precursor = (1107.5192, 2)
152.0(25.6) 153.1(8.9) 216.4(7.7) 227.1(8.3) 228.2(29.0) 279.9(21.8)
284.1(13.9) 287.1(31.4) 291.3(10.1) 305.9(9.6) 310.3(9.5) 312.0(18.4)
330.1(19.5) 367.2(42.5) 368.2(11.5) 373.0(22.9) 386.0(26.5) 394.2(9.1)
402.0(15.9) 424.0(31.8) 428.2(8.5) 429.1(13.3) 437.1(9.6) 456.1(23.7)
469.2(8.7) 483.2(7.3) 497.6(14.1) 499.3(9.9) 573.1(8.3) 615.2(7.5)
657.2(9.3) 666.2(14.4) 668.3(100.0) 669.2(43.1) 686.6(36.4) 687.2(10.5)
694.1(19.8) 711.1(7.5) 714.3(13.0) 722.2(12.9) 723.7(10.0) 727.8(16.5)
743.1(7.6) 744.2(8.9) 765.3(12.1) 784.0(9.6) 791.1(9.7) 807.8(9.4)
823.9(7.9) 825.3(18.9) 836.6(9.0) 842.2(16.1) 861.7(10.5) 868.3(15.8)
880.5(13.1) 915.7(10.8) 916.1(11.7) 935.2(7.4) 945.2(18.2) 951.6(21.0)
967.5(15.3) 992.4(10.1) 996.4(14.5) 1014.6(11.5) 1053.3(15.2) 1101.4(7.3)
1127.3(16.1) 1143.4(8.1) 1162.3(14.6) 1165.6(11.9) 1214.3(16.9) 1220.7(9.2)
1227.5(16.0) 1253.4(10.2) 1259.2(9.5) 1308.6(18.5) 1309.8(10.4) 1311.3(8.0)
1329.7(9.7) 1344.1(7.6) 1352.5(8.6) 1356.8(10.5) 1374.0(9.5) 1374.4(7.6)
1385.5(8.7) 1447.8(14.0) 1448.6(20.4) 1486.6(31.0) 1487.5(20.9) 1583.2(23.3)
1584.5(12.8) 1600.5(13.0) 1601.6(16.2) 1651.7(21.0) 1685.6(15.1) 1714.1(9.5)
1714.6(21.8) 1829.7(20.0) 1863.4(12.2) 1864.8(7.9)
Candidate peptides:
1. TGQVDINGGPFNM[+15.9949]QAPFGGYK, high
2. TGQVDINGGPFNMQAPYGGYK, very low
More than one sequence is compatible with the scan.
Modified residues: oxidation on M13
Precursor error: +1.2 ppm
Intensity explained: 31%
Cleavages seen: 10 of 20
Taxon: Cupriavidus necator
Fragment ions (top candidate):
| m/z | ion |
|---|---|
| 668.3 | y6 |
| 669.2 | y6 isotope |
| 367.2 | y3 |
| 686.6 | y12++ |
| 424.0 | y4 |
| 287.1 | b3 |
| 1486.6 | y14 |
| 386.0 | b4 |
| 1487.5 | y14 isotope |
| 1829.7 | b18-H2O |
| 825.3 | b9-NH3 |
| 842.2 | b9 |
| 996.4 | y9-H2O |
| 1600.5 | y15 |
| 1014.6 | y9 |
| 310.3 | y2 |
| 711.1 | b7-NH3 |
| 483.2 | b5-H2O |

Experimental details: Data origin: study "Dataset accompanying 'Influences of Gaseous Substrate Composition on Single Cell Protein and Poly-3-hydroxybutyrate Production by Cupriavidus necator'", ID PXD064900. Sample from Cupriavidus necator H16. Digest: trypsin. Mass spectrometer: Orbitrap Fusion Lumos. Fragments were measured at unit resolution, so match them within 0.5 m/z.